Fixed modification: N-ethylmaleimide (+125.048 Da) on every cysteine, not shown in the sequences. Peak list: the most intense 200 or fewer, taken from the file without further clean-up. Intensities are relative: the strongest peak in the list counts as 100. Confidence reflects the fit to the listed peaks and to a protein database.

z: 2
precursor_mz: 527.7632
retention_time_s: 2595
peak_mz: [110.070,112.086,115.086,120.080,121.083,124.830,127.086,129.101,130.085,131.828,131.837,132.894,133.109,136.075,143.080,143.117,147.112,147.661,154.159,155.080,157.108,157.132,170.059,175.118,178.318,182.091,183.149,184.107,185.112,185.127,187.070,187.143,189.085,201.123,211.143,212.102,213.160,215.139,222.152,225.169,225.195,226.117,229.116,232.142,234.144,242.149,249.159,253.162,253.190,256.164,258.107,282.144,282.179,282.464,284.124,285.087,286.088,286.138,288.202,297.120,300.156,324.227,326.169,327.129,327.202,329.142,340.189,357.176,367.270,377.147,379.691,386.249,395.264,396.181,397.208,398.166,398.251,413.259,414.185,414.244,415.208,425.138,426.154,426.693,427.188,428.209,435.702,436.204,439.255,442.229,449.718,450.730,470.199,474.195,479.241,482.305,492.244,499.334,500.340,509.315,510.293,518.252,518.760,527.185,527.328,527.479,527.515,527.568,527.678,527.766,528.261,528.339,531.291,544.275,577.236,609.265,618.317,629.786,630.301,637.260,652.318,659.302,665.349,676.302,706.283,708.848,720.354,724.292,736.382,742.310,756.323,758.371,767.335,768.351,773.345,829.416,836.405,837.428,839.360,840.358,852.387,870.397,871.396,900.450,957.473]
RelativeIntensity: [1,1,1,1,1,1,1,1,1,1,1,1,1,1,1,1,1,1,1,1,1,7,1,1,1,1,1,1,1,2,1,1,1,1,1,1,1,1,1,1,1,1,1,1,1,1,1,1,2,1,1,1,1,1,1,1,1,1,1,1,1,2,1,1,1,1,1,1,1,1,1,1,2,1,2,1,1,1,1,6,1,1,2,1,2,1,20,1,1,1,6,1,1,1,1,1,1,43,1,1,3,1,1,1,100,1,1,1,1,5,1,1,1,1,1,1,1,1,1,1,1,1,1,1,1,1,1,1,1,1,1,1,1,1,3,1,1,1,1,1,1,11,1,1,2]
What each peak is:
y1+	147.112
y2+	234.144
y3+	397.208
y4+	544.275
y5+	659.302
y6+	773.345
y7+	870.397
y7++	435.702
y8++	492.244
b2+	185.127
b3+	282.179
y1-H2O+	129.101
y1-NH3+	130.085
y6-NH3+	756.323
y7-H2O+	852.387
y7-H2O++	426.693
y7-NH3++	427.188
a2+	157.132
precursor-H2O++	518.760
precursor++	527.766
internal-PND	327.129
internal-NDF	377.147
internal-PNDF	474.195
internal-PNDFY	637.260
internal-PNDFYS	724.292
imm. F	120.080
imm. Y	136.075
y7++ iso1	436.204
y7+ iso1	871.396
Candidate: ALPNDFYSK (99%)
Modified residues: none; Elemental formula: C49H71N11O15; Precursor mass error: -1.2 ppm; Cleavages seen: 8 of 8; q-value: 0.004; Order not fixed by the main ion series: none

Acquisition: The study covers Yarrowia lipolytica and Rhodotorula toruloides. Sample conditions: strain: IFO0880; material: cells; method: label-free data-dependent acquisition, Orbitrap Fusion Lumos. The digesting enzyme was trypsin. Spectra were acquired by HCD fragmentation.